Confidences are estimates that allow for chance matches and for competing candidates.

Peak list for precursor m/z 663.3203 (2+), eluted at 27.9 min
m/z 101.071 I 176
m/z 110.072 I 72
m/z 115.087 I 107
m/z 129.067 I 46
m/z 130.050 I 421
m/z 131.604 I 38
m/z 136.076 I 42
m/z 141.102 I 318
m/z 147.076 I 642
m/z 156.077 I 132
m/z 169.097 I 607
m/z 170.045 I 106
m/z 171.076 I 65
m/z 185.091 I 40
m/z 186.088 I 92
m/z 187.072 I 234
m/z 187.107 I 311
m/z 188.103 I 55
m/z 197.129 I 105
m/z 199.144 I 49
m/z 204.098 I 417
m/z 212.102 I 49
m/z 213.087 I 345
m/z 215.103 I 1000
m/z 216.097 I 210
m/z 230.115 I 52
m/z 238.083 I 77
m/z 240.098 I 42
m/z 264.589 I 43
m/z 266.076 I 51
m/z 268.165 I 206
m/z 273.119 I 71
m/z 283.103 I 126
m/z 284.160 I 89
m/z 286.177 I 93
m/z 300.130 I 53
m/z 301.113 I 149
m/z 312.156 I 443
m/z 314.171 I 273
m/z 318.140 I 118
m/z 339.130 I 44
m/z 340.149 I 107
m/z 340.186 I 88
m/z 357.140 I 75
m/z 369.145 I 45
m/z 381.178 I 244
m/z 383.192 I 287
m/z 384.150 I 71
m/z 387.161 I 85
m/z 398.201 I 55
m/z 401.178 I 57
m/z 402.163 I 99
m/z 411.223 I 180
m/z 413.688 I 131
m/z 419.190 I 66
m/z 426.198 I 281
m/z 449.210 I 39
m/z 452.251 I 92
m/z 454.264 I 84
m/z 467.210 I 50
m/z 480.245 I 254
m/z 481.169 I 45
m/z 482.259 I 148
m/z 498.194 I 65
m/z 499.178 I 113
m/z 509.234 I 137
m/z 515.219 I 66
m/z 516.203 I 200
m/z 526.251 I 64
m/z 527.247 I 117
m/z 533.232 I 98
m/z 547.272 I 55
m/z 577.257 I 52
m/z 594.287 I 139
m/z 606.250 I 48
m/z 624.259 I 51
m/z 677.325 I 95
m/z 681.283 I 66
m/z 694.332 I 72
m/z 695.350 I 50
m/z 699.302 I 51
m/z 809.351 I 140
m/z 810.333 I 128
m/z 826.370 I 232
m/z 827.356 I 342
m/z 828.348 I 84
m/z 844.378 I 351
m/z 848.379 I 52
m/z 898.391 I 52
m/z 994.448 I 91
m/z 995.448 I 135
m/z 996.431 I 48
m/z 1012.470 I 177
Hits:
- VDVPAPDVNTNGQ	firm, 99%
PTMs: none
Molecular formula: C55H88N16O22
Calculated monoisotopic mass: 1324.6259 Da
Precursor mass error: +0.1 ppm
Intensity explained: 75%
Bond coverage: 9 of 12
Measured neutral mass: 1324.626 Da
Termini: one end was not made by the enzyme
Annotation:
101.071	immonium Q
129.067	y1-H2O
130.050	y1-NH3
141.102	internal PA-CO
147.076	y1
169.097	internal PA
185.091	internal PD-CO
186.088	y2-H2O
187.072	y2-NH3
187.107	a2
188.103	internal NT-CO
197.129	internal VP
204.098	y2
213.087	internal PD
215.103	b2
216.097	internal NT
268.165	internal VPA
273.119	internal TNG
286.177	a3
300.130	y3-H2O
301.113	y3-NH3
312.156	internal DVP
314.171	b3
318.140	y3
381.178	internal PAPD
383.192	internal DVPA
387.161	internal NTNG
401.178	y4-H2O
402.163	y4-NH3
411.223	b4
419.190	y4
426.198	internal PDVN
454.264	a5
480.245	internal PAPDV
482.259	b5
515.219	y5-H2O
516.203	y5-NH3
527.247	internal PDVNT
533.232	y5
594.287	internal PAPDVN
826.370	y8-H2O
827.356	y8-NH3
844.378	y8
898.391	y9-NH3
995.448	y10-NH3
1012.470	y10

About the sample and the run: The protease here was trypsin. The mass spectrometer used was Q Exactive HF, with HCD as the fragmentation method.